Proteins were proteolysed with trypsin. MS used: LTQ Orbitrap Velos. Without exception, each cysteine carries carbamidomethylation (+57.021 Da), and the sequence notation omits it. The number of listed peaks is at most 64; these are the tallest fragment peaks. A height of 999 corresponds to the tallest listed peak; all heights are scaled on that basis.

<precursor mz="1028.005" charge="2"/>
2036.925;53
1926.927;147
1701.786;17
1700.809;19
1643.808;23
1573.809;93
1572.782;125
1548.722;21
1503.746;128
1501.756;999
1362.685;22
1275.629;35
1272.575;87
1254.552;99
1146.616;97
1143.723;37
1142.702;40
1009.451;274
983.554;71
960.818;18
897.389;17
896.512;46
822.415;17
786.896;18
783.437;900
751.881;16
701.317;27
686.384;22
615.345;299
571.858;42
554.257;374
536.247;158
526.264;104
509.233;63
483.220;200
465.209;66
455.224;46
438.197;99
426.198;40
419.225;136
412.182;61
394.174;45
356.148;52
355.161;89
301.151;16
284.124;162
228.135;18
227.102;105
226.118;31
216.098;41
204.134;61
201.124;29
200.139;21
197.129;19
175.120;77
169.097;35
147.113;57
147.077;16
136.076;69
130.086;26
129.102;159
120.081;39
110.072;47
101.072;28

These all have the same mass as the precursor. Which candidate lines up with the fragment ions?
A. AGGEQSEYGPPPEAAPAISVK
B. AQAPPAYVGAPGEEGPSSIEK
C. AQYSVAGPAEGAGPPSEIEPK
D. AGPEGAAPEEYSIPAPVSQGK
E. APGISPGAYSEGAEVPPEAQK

Answer: D
Looking at matched b and y ions, we get 2 for A, 1 for B, 2 for C, 21 for D and 3 for E.

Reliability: 0.99
Labelled peaks:
147.113	y1
204.134	y2
419.225	y4
615.345	y6
686.384	y7
783.437	y8
896.512	y9
983.554	y10
1146.616	y11
1501.756	y14
1572.782	y15
786.896	y15^2+
1643.808	y16
822.415	y16^2+
1926.927	y19
226.118	b3
355.161	b4
412.182	b5
483.220	b6
554.257	b7
1272.575	b13
129.102	y1-18
130.086	y1-17
394.174	b5-18
465.209	b6-18
536.247	b7-18
1254.552	b13-18
101.072	a2
455.224	a6
526.264	a7
169.097	int AP
197.129	int PV
201.124	int SI
216.098	int SQ
227.102	int PE
284.124	int GPE
426.198	int PEGAA
136.076	Y immonium